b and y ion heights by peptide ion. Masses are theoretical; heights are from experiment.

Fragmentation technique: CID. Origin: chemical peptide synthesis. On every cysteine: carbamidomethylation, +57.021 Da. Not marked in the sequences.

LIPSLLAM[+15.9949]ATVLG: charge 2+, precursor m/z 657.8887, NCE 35
189.123: 6 = y2, 227.175: 9 = b2, 389.239: 6 = y4, 411.260: 9 = b4, 460.277: 9 = y5
524.344: 21 = b5, 607.312: 38 = y6, 637.428: 47 = b6, 678.349: 38 = y7, 708.465: 24 = b7
791.433: 12 = y8, 855.501: 15 = b8, 904.517: 9 = y9, 926.538: 9 = b9, 1027.586: 9 = b10
1088.602: 9 = y11, 1126.654: 100 = b11

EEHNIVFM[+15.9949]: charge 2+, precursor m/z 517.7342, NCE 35
166.053: 20 = y1, 313.122: 100 = y2, 396.151: 1 = b3, 412.190: 23 = y3, 510.194: 2 = b4
623.278: 20 = b5, 722.347: 71 = b6, 869.415: 34 = b7

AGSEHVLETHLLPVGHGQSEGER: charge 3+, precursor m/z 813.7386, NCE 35
345.140: 2 = b4, 347.680: 1 = b7(2+), 353.162: 3 = y6(2+), 361.183: 6 = y3, 381.672: 12 = y7(2+)
412.201: 2 = b8(2+), 450.202: 7 = y8(2+), 462.725: 1 = b9(2+), 478.713: 8 = y9(2+), 482.199: 12 = b5
490.226: 3 = y4, 528.247: 5 = y10(2+), 531.254: 40 = b10(2+), 577.258: 91 = y5, 581.268: 26 = b6
587.796: 67 = b11(2+), 633.315: 24 = y12(2+), 644.338: 37 = b12(2+), 689.857: 9 = y13(2+), 692.865: 10 = b13(2+)
694.352: 14 = b7, 705.316: 6 = y6, 742.399: 12 = b14(2+), 758.387: 13 = y14(2+), 762.338: 26 = y7
770.910: 13 = b15(2+), 823.394: 8 = b8, 839.439: 7 = b16(2+), 867.950: 1 = b17(2+), 873.432: 15 = y16(2+)
899.397: 14 = y8, 924.442: 10 = b9, 929.974: 55 = y17(2+), 931.979: 5 = b18(2+), 956.418: 23 = y9
975.495: 2 = b19(2+), 979.508: 30 = y18(2+), 1040.016: 5 = b20(2+), 1048.038: 15 = y19(2+), 1055.486: 7 = y10
1061.501: 7 = b10, 1068.527: 4 = b21(2+), 1112.559: 3 = y20(2+), 1133.048: 4 = b22(2+), 1152.539: 100 = y11
1156.075: 3 = y21(2+), 1174.585: 13 = b11, 1184.586: 2 = y22(2+), 1265.623: 12 = y12, 1287.669: 29 = b12
1378.707: 2 = y13, 1540.812: 1 = b15

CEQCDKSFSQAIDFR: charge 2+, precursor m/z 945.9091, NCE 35
290.081: 4 = b2, 322.187: 100 = y2, 418.139: 16 = b3, 418.717: 3 = y7(2+), 437.214: 20 = y3
550.298: 11 = y4, 578.170: 7 = b4, 599.814: 8 = y10(2+), 621.336: 22 = y5, 657.328: 1 = y11(2+)
671.264: 2 = b11(2+), 693.197: 30 = b5, 737.343: 7 = y12(2+), 749.394: 10 = y6, 785.319: 2 = b13(2+)
801.372: 23 = y13(2+), 821.292: 10 = b6, 836.426: 40 = y7, 858.853: 1 = b14(2+), 865.894: 4 = y14(2+)
908.324: 10 = b7, 983.495: 39 = y8, 1055.392: 14 = b8, 1070.526: 86 = y9, 1142.424: 6 = b9
1198.621: 51 = y10, 1270.483: 7 = b10, 1313.648: 19 = y11, 1341.520: 5 = b11, 1454.604: 16 = b12
1473.679: 12 = y12, 1569.631: 85 = b13, 1601.738: 2 = y13, 1716.699: 4 = b14

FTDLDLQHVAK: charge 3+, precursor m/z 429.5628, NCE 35
218.150: 1 = y2, 249.123: 11 = b2, 348.214: 9 = y6(2+), 364.150: 1 = b3, 405.727: 6 = y7(2+)
454.277: 4 = y4, 462.269: 7 = y8(2+), 519.783: 100 = y9(2+), 570.788: 22 = b10(2+), 582.336: 2 = y5
592.261: 3 = b5, 695.420: 2 = y6, 810.447: 2 = y7

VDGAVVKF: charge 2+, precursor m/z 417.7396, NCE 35
166.086: 45 = y1, 215.103: 22 = b2, 246.663: 1 = y4(2+), 272.124: 5 = b3, 282.181: 1 = y5(2+)
294.181: 48 = y2, 310.692: 2 = y6(2+), 335.200: 10 = b7(2+), 343.161: 27 = b4, 368.205: 9 = y7(2+)
393.250: 62 = y3, 442.230: 28 = b5, 492.318: 83 = y4, 541.298: 32 = b6, 563.355: 15 = y5
620.377: 34 = y6, 669.393: 50 = b7, 735.404: 100 = y7